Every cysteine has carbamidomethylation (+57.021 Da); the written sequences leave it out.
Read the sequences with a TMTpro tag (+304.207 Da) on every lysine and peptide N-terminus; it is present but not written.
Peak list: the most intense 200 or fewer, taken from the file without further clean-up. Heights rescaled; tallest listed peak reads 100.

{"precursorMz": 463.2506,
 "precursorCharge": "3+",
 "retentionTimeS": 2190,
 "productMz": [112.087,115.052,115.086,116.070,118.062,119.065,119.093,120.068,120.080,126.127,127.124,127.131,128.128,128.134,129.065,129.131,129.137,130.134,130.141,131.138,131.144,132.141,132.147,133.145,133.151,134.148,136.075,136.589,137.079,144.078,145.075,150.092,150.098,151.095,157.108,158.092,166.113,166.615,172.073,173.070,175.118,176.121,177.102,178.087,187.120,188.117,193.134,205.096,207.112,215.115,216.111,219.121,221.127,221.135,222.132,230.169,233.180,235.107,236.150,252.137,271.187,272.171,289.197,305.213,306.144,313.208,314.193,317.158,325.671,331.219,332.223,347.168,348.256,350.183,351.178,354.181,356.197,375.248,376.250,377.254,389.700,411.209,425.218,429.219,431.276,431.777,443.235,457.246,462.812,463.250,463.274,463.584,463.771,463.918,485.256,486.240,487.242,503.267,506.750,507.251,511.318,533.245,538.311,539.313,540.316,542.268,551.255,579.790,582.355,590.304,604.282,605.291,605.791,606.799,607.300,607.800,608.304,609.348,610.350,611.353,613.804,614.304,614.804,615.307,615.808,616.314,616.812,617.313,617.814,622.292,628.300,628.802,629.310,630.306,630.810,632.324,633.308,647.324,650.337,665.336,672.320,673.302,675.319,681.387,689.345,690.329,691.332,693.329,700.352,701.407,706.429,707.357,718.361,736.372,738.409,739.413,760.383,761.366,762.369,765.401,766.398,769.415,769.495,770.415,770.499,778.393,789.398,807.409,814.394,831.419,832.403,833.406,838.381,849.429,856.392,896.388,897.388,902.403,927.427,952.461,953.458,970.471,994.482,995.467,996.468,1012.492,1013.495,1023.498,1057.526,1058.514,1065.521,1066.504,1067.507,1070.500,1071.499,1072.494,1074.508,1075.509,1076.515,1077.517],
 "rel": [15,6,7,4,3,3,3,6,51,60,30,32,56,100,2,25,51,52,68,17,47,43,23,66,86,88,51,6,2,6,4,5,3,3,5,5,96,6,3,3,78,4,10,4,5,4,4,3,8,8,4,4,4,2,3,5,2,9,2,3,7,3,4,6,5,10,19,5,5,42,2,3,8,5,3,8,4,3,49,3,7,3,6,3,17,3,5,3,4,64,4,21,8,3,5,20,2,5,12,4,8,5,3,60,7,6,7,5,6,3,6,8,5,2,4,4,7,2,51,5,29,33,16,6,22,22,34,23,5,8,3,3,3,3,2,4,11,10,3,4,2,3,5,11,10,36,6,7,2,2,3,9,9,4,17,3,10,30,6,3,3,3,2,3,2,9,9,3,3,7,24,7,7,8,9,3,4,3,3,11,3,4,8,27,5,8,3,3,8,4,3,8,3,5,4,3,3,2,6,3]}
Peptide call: AYAAGFGDRR
Confidence: 0.99
Mods: only the fixed ones
Elemental formula: C55[13C]7H95N17[15N]2O17
Error: -2.1 ppm
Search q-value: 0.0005
Protein: Tenascin (TNC, P24821)
Position in protein: 2042-2051
Observed mass: 1386.730 Da
Residues the ladder does not order: G7-D8
Fragment annotation:
112.087	Imm-R-NH3
120.080	Imm-F
126.127	reporter
127.124	reporter
127.131	reporter
128.128	reporter
128.134	reporter
129.065	AG internal
129.131	reporter
129.137	reporter
130.134	reporter
130.141	reporter
131.138	reporter
131.144	reporter
132.141	reporter
132.147	reporter
133.145	reporter
133.151	reporter
134.148	reporter
136.075	Imm-Y
137.079	Imm-Y isotope
157.108	y1-H2O
158.092	y1-NH3
166.113	y2²⁺
166.615	y2²⁺ isotope
175.118	y1
176.121	y1 isotope
177.102	GF-CO internal
205.096	GF internal
207.112	YA-CO internal
215.115	y3-NH3²⁺
235.107	YA internal
252.137	y4²⁺
305.213	tag ion
306.144	YAA internal
313.208	y2-H2O
314.193	y2-NH3
317.158	y5-NH3²⁺
325.671	y5²⁺
331.219	y2
332.223	y2 isotope
347.168	AAGF internal
348.256	a1
354.181	y6²⁺
376.250	b1
377.254	b1 isotope
389.700	y7²⁺
425.218	y8²⁺
429.219	y3-NH3
457.246	parent-H2O³⁺
463.250	parent³⁺
463.584	parent³⁺ isotope
463.918	parent³⁺ 2nd isotope
485.256	y4-H2O
486.240	y4-NH3
487.242	y4-NH3 isotope
503.267	y4
506.750	y9²⁺
507.251	y9²⁺ isotope
511.318	a2
539.313	b2
540.316	b2 isotope
582.355	a3
610.350	b3
611.353	b3 isotope
632.324	y5-H2O
633.308	y5-NH3
650.337	y5
681.387	b4
689.345	y6-H2O
690.329	y6-NH3
691.332	y6-NH3 isotope
707.357	y6
738.409	b5
739.413	b5 isotope
760.383	y7-H2O
761.366	y7-NH3
762.369	y7-NH3 isotope
778.393	y7
831.419	y8-H2O
832.403	y8-NH3
833.406	y8-NH3 isotope
849.429	y8
994.482	y9-H2O
995.467	y9-NH3
996.468	y9-NH3 isotope
1012.492	y9
1013.495	y9 isotope
1057.526	b8

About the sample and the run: Derived from Homo sapiens. Enzyme used for proteolysis: trypsin. Spectra were acquired by HCD fragmentation; the instrument was Orbitrap Exploris 480.